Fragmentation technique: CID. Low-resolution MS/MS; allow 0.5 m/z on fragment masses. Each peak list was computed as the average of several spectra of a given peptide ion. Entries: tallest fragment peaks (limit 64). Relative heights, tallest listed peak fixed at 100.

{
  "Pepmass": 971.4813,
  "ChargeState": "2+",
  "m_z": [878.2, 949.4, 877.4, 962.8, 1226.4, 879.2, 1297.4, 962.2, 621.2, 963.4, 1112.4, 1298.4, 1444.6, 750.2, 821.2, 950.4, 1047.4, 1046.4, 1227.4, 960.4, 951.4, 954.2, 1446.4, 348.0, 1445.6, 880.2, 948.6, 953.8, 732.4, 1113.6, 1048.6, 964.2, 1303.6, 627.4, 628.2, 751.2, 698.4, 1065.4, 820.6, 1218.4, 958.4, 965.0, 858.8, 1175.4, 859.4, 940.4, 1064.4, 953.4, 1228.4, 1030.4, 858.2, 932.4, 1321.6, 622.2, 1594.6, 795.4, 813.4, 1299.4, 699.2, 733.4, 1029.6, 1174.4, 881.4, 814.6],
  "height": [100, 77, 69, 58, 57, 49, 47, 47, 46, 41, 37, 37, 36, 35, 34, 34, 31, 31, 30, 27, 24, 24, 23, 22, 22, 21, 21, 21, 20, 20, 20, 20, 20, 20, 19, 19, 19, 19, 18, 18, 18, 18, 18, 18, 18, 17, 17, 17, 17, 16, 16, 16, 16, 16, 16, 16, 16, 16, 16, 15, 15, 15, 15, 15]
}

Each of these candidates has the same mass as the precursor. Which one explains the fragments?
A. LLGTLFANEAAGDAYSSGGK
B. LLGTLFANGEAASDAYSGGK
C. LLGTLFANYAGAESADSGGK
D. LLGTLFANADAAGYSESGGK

Choice C, LLGTLFANYAGAESADSGGK. Ion matches (b and y): 8 for A, 7 for B, 14 for C and 7 for D.

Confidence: 0.99
Fragment matches: 348.0 -> y4; 621.2 -> y7; 750.2 -> y8; 821.2 -> y9; 878.2 -> y10; 949.4 -> y11; 1112.4 -> y12; 1226.4 -> y13; 1297.4 -> y14; 1444.6 -> y15; 858.8 -> y18++; 1064.4 -> b10; 1321.6 -> b13; 1594.6 -> b16; 627.4 -> b6-H2O; 698.4 -> b7-H2O; 813.4 -> b8-NH3; 1046.4 -> b10-H2O; 1047.4 -> b10-NH3; 1175.4 -> b12-NH3; 1303.6 -> b13-H2O; 962.8 -> p-H2O++; 622.2 -> y7 M+1; 751.2 -> y8 M+1; 879.2 -> y10 M+1; 950.4 -> y11 M+1; 1048.6 -> b10-NH3 M+1; 1113.6 -> y12 M+1; 1227.4 -> y13 M+1; 1298.4 -> y14 M+1; 1445.6 -> y15 M+1